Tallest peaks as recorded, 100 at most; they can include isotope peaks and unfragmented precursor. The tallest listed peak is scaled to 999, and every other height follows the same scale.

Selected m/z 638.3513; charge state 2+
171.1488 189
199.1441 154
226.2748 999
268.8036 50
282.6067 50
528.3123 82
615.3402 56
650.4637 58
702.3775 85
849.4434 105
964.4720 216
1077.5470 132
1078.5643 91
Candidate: VVIDFSSPNVAK, 0.99
Mods: none
Calculated mass: 1274.6871 Da
Precursor mass error: +0.8 ppm
Bond coverage: 6 of 11
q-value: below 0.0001
Protein match: arginine--tRNA ligase (CHLRE_03g143887v5, A0A2K3DV46)
Protein's organism: Chlamydomonas reinhardtii
Matched peaks:
* 171.1488 = a2
* 199.1441 = b2
* 528.3123 = y5
* 615.3402 = y6
* 702.3775 = y7
* 849.4434 = y8
* 964.4720 = y9
* 1077.5470 = y10

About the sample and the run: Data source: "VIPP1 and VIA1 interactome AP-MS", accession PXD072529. The study's record names Synechocystis sp. PCC 6803 and Chlamydomonas reinhardtii. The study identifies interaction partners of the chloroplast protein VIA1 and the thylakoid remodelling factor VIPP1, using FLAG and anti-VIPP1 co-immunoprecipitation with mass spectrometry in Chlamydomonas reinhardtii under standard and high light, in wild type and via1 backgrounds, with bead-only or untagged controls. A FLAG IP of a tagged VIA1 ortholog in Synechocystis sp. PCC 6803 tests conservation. Sample conditions: extract: co-immunoprecipitation eluate, in-gel trypsin digest. Proteins were digested with trypsin. Ions fragmented via HCD.